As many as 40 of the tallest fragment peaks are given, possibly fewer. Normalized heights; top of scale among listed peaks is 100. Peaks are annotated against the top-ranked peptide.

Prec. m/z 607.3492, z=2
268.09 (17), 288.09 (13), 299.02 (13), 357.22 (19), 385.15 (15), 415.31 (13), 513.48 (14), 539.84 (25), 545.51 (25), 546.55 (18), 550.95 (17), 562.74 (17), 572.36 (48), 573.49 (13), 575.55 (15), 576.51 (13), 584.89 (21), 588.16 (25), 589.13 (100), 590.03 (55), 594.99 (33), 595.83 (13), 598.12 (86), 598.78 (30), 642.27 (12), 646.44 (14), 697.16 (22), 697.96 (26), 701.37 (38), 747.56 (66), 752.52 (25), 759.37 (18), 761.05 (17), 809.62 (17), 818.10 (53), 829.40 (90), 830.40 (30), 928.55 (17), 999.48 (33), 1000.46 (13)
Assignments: 288.09 is y2 | 572.36 is y5 | 701.37 is y6 | 829.40 is y7 | 415.31 is y7 2+ | 928.55 is y8 | 999.48 is y9 | 550.95 is y10 2+ | 385.15 is b4 | 642.27 is b6 | 268.09 is b3-H2O | 357.22 is a4 | 598.12 is prec-H2O 2+ | 573.49 is y5 isotope | 830.40 is y7 isotope | 1000.46 is y9 isotope
Top candidate: LTAVQEGNLIR
Probability correct: 0.99
Modifications: none
Elemental formula: C52H92N16O17
Precursor mass error: +1.0 ppm
Share of listed intensity explained: 41%
Bonds covered: 7 of 10
Residues whose order the peaks leave open: G7-L9, I10-R11

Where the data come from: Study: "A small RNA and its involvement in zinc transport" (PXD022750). organism=Haloferax volcanii. Experimental condition: strain: H66; genotype: wild type; material: cells; extract: cytosolic fraction; medium: Hv-Ca medium with uracil; time: exponential phase (OD650 0.6-0.74). The proteins were cleaved with trypsin. Which instrument and fragmentation? LTQ Orbitrap Velos and CID. The fragment scans are low resolution (about ±0.5 m/z).